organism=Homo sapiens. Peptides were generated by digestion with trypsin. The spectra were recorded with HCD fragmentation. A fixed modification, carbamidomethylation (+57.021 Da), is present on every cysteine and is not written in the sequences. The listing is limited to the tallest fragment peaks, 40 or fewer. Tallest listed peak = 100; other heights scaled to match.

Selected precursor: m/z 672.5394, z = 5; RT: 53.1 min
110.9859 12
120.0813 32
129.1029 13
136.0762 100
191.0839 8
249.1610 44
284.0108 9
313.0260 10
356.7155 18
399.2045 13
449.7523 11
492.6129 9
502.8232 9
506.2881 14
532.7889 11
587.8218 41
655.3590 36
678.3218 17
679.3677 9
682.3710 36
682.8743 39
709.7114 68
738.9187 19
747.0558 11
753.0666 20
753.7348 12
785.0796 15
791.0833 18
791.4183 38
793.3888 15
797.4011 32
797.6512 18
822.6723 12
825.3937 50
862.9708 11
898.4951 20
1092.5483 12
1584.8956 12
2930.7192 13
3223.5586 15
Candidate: ATYREGFYNEYMQRVFKYLGEQGVRPR at M+1 (85%) / another sequence or form (15%)
Modified residues: none
Formula: C152H225N43O42S
Theoretical neutral mass: 3356.6513 Da
Protein match: Phosphoethanolamine/phosphocholine phosphatase (PHOSPHO1, Q8TCT1)
Residues: 61-87
Stretches of unproven order: A1-G6, Y8-E10, M12-K17, G20-E21, Q22-R27
Ions assigned:
mz,ion
356.7155,y6 2+
898.4951,y8
449.7523,y8 2+
506.2881,y9 2+
587.8218,y10 2+
655.3590,y16 3+
709.7114,y17 3+
678.3218,b6
825.3937,b7
797.4011,a7
120.0813,imm. F
136.0762,imm. Y